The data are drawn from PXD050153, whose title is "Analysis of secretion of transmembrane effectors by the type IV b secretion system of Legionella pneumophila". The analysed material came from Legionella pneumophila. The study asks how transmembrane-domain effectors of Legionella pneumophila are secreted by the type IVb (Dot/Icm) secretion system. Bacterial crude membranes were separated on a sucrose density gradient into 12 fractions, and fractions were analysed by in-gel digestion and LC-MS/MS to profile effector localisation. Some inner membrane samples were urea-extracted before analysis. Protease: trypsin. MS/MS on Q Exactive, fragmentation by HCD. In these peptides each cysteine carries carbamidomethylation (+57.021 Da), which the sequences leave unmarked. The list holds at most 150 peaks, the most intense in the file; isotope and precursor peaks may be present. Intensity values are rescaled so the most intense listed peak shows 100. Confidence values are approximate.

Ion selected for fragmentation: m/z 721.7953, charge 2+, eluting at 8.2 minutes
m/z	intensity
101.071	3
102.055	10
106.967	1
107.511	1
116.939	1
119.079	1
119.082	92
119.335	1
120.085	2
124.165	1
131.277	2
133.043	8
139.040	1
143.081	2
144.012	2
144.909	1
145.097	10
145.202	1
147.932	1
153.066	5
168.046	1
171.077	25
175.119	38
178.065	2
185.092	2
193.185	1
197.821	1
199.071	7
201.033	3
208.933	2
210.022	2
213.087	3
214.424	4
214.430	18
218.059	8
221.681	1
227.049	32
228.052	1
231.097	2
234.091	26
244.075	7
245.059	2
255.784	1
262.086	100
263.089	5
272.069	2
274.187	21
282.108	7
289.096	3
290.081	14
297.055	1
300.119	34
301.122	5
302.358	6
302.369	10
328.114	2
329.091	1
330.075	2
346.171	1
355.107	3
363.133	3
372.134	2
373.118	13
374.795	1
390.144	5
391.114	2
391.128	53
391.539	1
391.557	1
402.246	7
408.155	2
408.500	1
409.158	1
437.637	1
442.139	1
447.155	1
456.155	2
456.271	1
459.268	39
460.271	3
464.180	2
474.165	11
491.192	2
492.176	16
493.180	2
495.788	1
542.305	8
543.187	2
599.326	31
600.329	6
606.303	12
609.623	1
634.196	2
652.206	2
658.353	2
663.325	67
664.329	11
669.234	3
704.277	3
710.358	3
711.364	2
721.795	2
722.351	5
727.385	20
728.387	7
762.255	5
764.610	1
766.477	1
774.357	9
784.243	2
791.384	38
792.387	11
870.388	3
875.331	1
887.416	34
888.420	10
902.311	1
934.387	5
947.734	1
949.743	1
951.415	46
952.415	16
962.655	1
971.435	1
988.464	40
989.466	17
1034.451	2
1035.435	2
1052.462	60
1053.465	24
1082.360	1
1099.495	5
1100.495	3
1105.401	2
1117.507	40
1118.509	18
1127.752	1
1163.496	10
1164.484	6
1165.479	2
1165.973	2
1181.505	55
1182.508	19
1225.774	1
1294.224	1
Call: TCETCQGM(ox)GQVR (0.99)
Mods: oxidation on M8; Elemental formula: C53H91N19O22S3; Precursor mass error: +0.9 ppm; Intensity explained: 73%; Cleavages seen: 10 of 11; Protein's organism: Legionella pneumophila; Precursor neutral mass: 1441.576 Da; Residues whose order the peaks leave open: T1-C2
What each peak is:
mz,ion
101.071,imm Q
102.055,imm E
133.043,imm C(cam)
175.119,y1
213.087,ET-H2O internal
231.097,ET internal
234.091,a2
244.075,b2-H2O
262.086,b2
263.089,b2 isotope
272.069,CE-H2O internal
274.187,y2
289.096,CQ internal
290.081,CE internal
363.133,a3
372.134,TCQ-H2O internal
373.118,b3-H2O
390.144,TCQ internal
391.128,b3
402.246,y3
459.268,y4
460.271,y4 isotope
464.180,a4
474.165,b4-H2O
492.176,b4
493.180,b4 isotope
542.305,y5-CH4SO
599.326,y6-CH4SO
600.329,y6-CH4SO isotope
606.303,y5
634.196,b5-H2O
652.206,b5
663.325,y6
664.329,y6 isotope
721.795,prec 2+
727.385,y7-CH4SO
728.387,y7-CH4SO isotope
762.255,b6-H2O
774.357,y7-NH3
791.384,y7
792.387,y7 isotope
887.416,y8-CH4SO
888.420,y8-CH4SO isotope
934.387,y8-NH3
951.415,y8
952.415,y8 isotope
988.464,y9-CH4SO
989.466,y9-CH4SO isotope
1034.451,y9-H2O
1035.435,y9-NH3
1052.462,y9
1053.465,y9 isotope
1105.401,b10-CH4SO
1117.507,y10-CH4SO
1118.509,y10-CH4SO isotope
1163.496,y10-H2O
1164.484,y10-NH3
1165.479,y10-NH3 isotope
1181.505,y10
1182.508,y10 isotope